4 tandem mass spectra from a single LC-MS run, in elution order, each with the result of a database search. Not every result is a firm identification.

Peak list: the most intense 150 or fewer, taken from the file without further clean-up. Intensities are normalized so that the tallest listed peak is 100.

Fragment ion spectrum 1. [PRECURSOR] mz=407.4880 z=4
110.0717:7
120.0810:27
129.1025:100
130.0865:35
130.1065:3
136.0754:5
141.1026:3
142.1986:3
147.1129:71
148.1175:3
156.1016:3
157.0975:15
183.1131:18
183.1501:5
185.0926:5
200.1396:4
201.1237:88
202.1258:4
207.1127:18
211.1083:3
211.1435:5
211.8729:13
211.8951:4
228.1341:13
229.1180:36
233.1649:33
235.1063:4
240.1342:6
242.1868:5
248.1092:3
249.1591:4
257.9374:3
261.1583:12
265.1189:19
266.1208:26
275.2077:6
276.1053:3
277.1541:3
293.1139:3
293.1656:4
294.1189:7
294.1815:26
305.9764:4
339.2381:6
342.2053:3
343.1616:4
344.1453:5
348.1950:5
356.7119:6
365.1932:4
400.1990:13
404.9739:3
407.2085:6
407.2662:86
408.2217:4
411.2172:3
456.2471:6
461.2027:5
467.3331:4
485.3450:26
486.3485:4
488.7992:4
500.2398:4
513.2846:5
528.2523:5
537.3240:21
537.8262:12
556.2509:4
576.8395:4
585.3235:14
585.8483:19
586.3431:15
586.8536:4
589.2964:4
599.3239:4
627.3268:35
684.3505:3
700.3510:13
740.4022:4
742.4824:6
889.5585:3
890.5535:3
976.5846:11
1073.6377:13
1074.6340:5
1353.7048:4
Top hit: IDINPPSFEKPLKK selected as M+1 (0.99)
Modifications: none
Formula: C76H124N18O21
Source protein: Spore coat protein-manganese catalase (cotG, Q186C1)
Position in protein: 212-225
Precursor neutral mass: 1625.923 Da (M+1 peak)
Peak identities: 129.1025: y1-H2O; 201.1237: a2; 147.1129: y1; 229.1180: b2; 130.0865: y1-NH3; 120.0810: imm. F; 485.3450: y4; 537.3240: y9++; 585.8483: y10++; 207.1127: int(SF-CO); 157.0975: int(PS-CO); 1073.6377: y9; 228.1341: int(IN); 537.8262: y9++ isotope; 976.5846: y8; 339.2381: int(KPL); 275.2077: y2; 456.2471: b4; 742.4824: y6; 211.1435: int(PL); 185.0926: int(PS); 1074.6340: y9 isotope; 183.1501: int(PL-CO); 461.2027: int(PSFE); 242.1868: int(LK); 467.3331: y4-H2O; 343.1616: int(DIN); 486.3485: y4 isotope; 200.1396: int(IN-CO); 202.1258: a2 isotope; 589.2964: int(PSFEK); 488.7992: y8++; 235.1063: int(SF); 576.8395: y10-H2O++; 211.1083: b2-H2O; 889.5585: y7; 342.2053: b3; 148.1175: y1 isotope; 130.1065: y1-H2O isotope

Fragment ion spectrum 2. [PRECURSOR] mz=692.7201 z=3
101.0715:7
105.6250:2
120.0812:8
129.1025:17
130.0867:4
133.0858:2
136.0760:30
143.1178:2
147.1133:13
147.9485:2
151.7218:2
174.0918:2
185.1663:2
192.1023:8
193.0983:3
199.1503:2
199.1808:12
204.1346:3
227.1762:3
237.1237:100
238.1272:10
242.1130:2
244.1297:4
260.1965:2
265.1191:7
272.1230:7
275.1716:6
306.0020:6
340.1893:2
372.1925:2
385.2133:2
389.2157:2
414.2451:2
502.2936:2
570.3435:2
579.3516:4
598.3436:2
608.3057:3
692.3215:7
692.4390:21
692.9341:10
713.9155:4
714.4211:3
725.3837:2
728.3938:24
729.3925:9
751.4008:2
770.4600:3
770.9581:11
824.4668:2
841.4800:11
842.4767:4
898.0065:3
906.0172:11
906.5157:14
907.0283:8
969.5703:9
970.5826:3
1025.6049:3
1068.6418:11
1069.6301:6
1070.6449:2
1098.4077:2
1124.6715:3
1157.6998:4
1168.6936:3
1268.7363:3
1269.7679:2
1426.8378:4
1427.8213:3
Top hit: TYN[Deamidated]GVLGTTVVKLPELNAGK selected as M+1 (0.90)
Modifications: deamidation on N3
Formula: C93H155N23O30
Source protein: Coenzyme A disulfide reductase (CoA-disulfide reductase) (CoADR) (CD630_17970, Q187A7)
Position in protein: 320-339
Precursor neutral mass: 2075.138 Da (M+1 peak)
Peak identities: 237.1237: a2; 136.0760: imm. Y; 728.3938: y7; 129.1025: y1-H2O; 906.5157: y18++ isotope; 147.1133: y1; 906.0172: y18++; 1068.6418: y10; 841.4800: y8; 770.9581: y15++ isotope; 238.1272: a2 isotope; 729.3925: y7 isotope; 969.5703: y9; 265.1191: b2; 272.1230: int(N[Deamidated]GV); 275.1716: y3; 130.0867: y1-NH3; 713.9155: y14++; 1426.8378: y14; 842.4767: y8 isotope; 204.1346: y2; 770.4600: y15++; 714.4211: y14++ isotope; 389.2157: y4; 502.2936: y5; 340.1893: int(LPE); 372.1925: y4-NH3

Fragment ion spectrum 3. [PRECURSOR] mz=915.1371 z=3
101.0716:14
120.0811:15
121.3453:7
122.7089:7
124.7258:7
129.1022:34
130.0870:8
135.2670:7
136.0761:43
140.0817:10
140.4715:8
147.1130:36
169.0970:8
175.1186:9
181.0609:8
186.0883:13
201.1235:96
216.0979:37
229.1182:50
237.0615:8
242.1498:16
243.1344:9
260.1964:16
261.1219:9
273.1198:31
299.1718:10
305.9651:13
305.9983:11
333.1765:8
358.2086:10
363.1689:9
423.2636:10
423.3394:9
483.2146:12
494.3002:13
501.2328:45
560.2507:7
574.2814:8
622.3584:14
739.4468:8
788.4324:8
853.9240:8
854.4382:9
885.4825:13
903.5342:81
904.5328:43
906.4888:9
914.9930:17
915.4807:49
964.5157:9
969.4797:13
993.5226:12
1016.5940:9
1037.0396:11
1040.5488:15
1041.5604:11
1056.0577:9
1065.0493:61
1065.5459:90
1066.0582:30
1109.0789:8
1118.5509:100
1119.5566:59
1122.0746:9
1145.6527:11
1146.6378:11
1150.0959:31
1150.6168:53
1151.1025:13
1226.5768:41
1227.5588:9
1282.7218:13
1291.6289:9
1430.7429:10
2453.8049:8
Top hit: DLSQGIGSTDTGNLTHEIPAIQAYIK selected as M+1 (0.80); or DLSQGIGSTDTGN[Deamidated]LTHEIPAIQAYIK (0.15)
A deamidated peptide is hard to tell from a heavier isotope of the unmodified one.
Source protein: Peptidase M20 domain-containing protein 2 (CD630_07790, Q189X4)
Position in protein: 313-338
Precursor neutral mass: 2742.389 Da (M+1 peak)
Peak identities, taking the likeliest candidate: 201.1235: a2; 1065.5459: y20++ isotope; 903.5342: y8; 1065.0493: y20++; 229.1182: b2; 501.2328: b5; 904.5328: y8 isotope; 136.0761: imm. Y; 216.0979: int(SQ); 147.1130: y1; 129.1022: y1-H2O; 273.1198: int(SQG); 1150.0959: y22++; 242.1498: int(IQ); 260.1964: y2; 101.0716: imm. Q; 622.3584: y5; 186.0883: int(QG); 494.3002: y4; 1282.7218: y11; 483.2146: b5-H2O; 1145.6527: y10; 299.1718: int(QGI); 423.2636: y3; 363.1689: int(QAY); 243.1344: int(EI); 1056.0577: y20-H2O++; 169.0970: int(PA); 130.0870: y1-NH3

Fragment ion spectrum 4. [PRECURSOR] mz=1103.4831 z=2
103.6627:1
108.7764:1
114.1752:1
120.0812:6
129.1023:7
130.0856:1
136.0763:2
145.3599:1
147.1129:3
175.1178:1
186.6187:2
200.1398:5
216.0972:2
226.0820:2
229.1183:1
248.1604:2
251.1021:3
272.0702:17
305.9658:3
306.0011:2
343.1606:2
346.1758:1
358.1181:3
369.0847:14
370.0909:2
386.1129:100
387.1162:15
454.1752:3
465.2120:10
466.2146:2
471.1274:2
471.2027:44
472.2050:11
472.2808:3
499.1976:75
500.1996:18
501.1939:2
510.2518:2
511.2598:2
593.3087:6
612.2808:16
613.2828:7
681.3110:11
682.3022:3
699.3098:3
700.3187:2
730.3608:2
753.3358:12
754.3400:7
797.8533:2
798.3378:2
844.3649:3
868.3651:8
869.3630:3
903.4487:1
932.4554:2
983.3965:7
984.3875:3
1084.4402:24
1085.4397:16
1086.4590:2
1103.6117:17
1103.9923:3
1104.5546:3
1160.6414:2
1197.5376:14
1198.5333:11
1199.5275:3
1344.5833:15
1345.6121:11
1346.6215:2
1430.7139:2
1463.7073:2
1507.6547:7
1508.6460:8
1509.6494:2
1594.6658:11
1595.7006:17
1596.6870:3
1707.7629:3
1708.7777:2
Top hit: C[Carbamidomethyl]Q[Ammonia-loss]NLLSYFITDDC[Carbamidomethyl]KGC[Carbamidomethyl]TK (0.40); or C[Carbamidomethyl]QN[Ammonia-loss]LLSYFITDDC[Carbamidomethyl]KGC[Carbamidomethyl]TK (0.35)
The doubt is over which residue is modified.
Precursor neutral mass: 2204.952 Da
Peak identities, taking the likeliest candidate: 386.1129: b3; 499.1976: b4; 471.2027: a4; 1084.4402: y9; 500.1996: b4 isotope; 272.0702: b2; 612.2808: b5; 1085.4397: y9 isotope; 1344.5833: y11; 387.1162: b3 isotope; 369.0847: b3-NH3; 753.3358: y6; 472.2050: a4 isotope; 465.2120: y4; 1508.6460: y12 isotope; 868.3651: y7; 129.1023: y1-H2O; 983.3965: y8; 1507.6547: y12; 613.2828: b5 isotope; 754.3400: y6 isotope; 120.0812: imm. F; 593.3087: y5; 358.1181: a3; 699.3098: b6; 844.3649: b7-H2O; 147.1129: y1; 251.1021: int(SY); 1707.7629: y14; 869.3630: y7 isotope; 136.0763: imm. Y; 1509.6494: y12 2nd isotope; 248.1604: y2; 1708.7777: y14 isotope; 797.8533: y13++; 700.3187: b6 isotope; 466.2146: y4 isotope; 370.0909: b3-NH3 isotope; 226.0820: int(Q[Ammonia-loss]N); 130.0856: y1-NH3

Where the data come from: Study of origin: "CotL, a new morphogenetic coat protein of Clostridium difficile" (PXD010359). The sample was taken from Clostridioides difficile 630. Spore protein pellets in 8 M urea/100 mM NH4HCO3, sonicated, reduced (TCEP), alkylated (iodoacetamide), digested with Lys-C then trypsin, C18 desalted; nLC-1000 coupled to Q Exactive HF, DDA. Recorded for this sample: strain: 630; material: spores; extract: total spore proteins, urea 8 M. Enzymatic digestion was performed using trypsin. Measured on Q Exactive HF (HCD).